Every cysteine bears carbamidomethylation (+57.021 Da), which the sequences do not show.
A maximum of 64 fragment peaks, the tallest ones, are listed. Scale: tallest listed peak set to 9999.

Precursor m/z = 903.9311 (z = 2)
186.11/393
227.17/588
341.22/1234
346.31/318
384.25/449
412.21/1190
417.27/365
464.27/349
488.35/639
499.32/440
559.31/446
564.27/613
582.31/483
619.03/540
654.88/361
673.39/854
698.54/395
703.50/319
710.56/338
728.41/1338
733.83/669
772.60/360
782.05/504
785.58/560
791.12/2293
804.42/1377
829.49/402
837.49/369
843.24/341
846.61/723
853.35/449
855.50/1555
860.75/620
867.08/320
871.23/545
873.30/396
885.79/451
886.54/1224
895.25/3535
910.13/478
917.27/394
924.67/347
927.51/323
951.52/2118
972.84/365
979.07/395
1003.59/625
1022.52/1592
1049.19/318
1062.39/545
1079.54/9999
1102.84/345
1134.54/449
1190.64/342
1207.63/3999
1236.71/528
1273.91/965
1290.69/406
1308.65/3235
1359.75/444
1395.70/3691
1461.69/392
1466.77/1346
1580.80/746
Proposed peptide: PENASTKGAFMNAAAGNR
Est. probability: 99%
Other contenders: n/a
Mods: none; Cleavages seen: 15 of 17; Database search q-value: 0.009; Source protein: T-complex protein 1 subunit delta (CCT4, A0A6J0TJ35); Residues: 113-130; Precursor neutral mass: 1805.848 Da; Termini: one end was not made by the enzyme; Order not shown by the fragments: G16-R18
Explained peaks: 1079.54 y11 | 1207.63 y12 | 1395.70 y14 | 895.25 prec-18^2 | 1308.65 y13 | 791.12 y16^2 | 951.52 y9 | 1022.52 y10 | 855.50 y17^2 | 804.42 y8 | 1466.77 y15 | 728.41 b7 | 341.22 b3 | 412.21 b4 | 673.39 y7 | 1580.80 y16 | 733.83 y15^2 | 488.35 y5 | 1003.59 b10 | 227.17 b2 | 582.31 b6-18 | 384.25 a4 | 1134.54 b11 | 559.31 y6 | 499.32 b5 | 1290.69 y13-18 | 698.54 y14^2 | 1461.69 b15 | 417.27 y4 | 654.88 y13^2 | 1190.64 y12-17 | 346.31 y3

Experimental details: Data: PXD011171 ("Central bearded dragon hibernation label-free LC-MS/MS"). Material from Pogona vitticeps was analysed. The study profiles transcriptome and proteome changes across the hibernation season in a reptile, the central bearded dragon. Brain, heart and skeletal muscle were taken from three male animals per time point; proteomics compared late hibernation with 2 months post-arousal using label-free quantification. The sample was digested using trypsin. The instrument in this experiment was Orbitrap Fusion Lumos. Fragment m/z values are accurate only to about 0.5.